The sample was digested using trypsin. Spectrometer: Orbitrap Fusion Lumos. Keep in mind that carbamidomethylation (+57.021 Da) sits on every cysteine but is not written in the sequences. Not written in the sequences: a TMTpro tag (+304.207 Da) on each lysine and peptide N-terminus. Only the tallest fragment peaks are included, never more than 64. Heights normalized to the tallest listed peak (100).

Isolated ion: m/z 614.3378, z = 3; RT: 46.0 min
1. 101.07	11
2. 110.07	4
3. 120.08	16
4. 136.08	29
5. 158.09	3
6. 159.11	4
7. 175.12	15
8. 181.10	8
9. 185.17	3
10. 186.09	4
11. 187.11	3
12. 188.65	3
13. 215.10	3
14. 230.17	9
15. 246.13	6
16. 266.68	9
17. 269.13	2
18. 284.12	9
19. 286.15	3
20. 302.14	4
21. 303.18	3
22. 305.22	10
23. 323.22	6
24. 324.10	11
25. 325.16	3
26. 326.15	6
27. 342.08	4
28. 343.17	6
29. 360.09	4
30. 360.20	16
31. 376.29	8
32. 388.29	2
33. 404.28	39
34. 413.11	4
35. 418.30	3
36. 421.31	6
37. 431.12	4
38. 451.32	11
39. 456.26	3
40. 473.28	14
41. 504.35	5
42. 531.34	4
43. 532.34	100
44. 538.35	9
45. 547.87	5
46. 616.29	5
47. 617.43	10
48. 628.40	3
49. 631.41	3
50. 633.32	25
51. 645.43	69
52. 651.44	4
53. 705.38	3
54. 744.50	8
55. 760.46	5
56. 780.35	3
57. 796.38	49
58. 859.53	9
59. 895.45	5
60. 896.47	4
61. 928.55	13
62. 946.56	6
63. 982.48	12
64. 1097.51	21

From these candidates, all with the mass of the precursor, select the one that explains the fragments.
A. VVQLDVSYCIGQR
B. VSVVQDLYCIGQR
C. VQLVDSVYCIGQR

C fits best.

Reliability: firm
Ions assigned: 101.07 is imm Q, 136.08 is imm Y, 158.09 is y1-NH3, 159.11 is SV-CO internal, 175.12 is y1, 186.09 is GQ internal, 187.11 is SV internal, 215.10 is VD internal, 284.12 is VDS-H2O internal, 286.15 is y2-NH3, 302.14 is VDS internal, 303.18 is y2, 305.22 is whole tag, 324.10 is YC internal, 343.17 is y3-NH3, 360.20 is y3, 376.29 is a1, 404.28 is b1, 456.26 is y4-NH3, 473.28 is y4, 504.35 is a2, 532.34 is b2, 616.29 is y5-NH3, 617.43 is a3, 628.40 is b3-NH3, 633.32 is y5, 645.43 is b3, 744.50 is b4, 796.38 is y6, 859.53 is b5, 895.45 is y7, 928.55 is b6-H2O, 946.56 is b6, 982.48 is y8, 1097.51 is y9